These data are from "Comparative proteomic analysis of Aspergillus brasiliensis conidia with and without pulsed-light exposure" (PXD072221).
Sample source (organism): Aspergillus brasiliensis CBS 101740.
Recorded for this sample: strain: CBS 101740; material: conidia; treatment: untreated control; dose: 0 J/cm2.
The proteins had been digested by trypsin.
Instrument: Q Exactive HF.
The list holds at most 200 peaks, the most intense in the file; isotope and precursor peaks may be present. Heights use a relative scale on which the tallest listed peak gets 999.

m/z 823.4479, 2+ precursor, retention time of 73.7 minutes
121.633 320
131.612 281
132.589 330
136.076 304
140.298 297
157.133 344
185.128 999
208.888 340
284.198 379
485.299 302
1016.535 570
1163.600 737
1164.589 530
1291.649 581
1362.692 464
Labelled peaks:
y9 1016.535
y10 1163.600
y11 1291.649
y12 1362.692
b2 185.128
b3 284.198
a2 157.133
Best match: AIVAQFDAAELITQR (confidence 0.90)
Mods: none
Elemental formula: C73H120N20O23
Calculated monoisotopic mass: 1644.8835 Da
Precursor error: -1.4 ppm
Matched intensity: 60%
Bond coverage: 5 of 14
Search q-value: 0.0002
Source protein: Prohibitin (ASPBRDRAFT_194502, A0A1L9UPT5)
Position in protein: 128-142
Taxon: Aspergillus brasiliensis